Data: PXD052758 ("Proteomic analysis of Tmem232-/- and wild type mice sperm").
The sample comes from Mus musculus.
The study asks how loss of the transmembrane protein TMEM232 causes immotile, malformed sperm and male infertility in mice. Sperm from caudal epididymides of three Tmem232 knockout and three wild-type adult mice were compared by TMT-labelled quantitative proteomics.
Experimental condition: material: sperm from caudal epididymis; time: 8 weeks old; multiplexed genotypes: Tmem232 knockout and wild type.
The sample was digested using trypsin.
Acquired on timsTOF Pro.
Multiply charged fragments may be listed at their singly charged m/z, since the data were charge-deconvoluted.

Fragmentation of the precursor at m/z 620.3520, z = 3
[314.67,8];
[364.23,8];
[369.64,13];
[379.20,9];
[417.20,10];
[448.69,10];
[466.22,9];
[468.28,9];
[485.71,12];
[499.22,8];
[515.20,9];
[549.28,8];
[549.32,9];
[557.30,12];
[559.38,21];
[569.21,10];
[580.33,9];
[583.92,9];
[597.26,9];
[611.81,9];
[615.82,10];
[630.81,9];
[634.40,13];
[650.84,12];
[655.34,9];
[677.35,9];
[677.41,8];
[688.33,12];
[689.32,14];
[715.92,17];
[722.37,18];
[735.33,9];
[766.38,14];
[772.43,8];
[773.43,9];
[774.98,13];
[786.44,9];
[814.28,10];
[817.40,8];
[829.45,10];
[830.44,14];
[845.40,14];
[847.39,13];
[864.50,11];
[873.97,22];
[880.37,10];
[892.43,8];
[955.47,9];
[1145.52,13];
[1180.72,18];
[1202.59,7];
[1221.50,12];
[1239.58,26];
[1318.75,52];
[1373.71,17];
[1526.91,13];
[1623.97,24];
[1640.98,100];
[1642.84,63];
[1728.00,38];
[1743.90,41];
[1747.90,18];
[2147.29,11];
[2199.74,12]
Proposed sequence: unknown
Precursor neutral mass: 1858.034 Da